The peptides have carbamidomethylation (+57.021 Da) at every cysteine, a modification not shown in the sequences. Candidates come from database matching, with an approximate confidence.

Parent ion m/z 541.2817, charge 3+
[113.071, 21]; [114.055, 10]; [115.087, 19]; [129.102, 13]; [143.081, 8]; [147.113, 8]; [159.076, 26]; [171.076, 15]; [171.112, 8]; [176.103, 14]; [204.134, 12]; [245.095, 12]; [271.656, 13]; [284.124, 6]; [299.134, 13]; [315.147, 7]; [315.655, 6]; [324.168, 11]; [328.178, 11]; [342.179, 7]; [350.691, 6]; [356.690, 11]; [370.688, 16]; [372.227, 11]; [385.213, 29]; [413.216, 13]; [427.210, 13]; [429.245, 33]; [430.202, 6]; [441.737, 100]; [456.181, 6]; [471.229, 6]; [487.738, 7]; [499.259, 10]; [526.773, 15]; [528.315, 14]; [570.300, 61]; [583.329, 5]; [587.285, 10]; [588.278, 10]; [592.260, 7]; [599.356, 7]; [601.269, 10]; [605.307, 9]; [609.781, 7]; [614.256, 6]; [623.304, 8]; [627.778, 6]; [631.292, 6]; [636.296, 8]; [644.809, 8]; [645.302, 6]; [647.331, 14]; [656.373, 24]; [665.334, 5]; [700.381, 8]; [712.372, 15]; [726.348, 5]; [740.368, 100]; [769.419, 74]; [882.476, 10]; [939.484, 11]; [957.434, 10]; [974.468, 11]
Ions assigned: [(129.102, "y1-H2O"), (143.081, "P(ox)G-CO internal"), (147.113, "y1"), (171.076, "P(ox)G internal"), (171.112, "AV internal"), (204.134, "y2"), (284.124, "P(ox)GP(ox) internal"), (342.179, "b7^2"), (370.688, "b8^2"), (372.227, "y4"), (385.213, "y9^2"), (427.210, "b9^2"), (429.245, "y5"), (441.737, "y10^2"), (471.229, "b5"), (526.773, "y12^2"), (528.315, "y6"), (570.300, "b6"), (599.356, "y7"), (656.373, "y8"), (665.334, "b7-H2O"), (712.372, "a8"), (740.368, "b8"), (769.419, "y9"), (882.476, "y10"), (939.484, "y11")]
Candidate: AGERGVP(ox)GP(ox)P(ox)GAVGPAGK (0.90)
PTMs: oxidation on P7, oxidation on P9 and oxidation on P10
Theoretical neutral mass: 1620.8220 Da
Precursor error: +0.8 ppm
Intensity explained: 62%
Cleavages seen: 12 of 17
Protein's organism: Homo sapiens
Observed mass: 1620.823 Da

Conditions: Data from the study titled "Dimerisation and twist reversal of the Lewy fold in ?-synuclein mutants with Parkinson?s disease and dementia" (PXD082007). Material from Homo sapiens was analysed. Conditions of this sample: material: brain; extract: sarkosyl-insoluble fraction; method: label-free LC-MS/MS, Q Exactive Plus. Proteins were digested with trypsin. Ion dissociation was performed by HCD.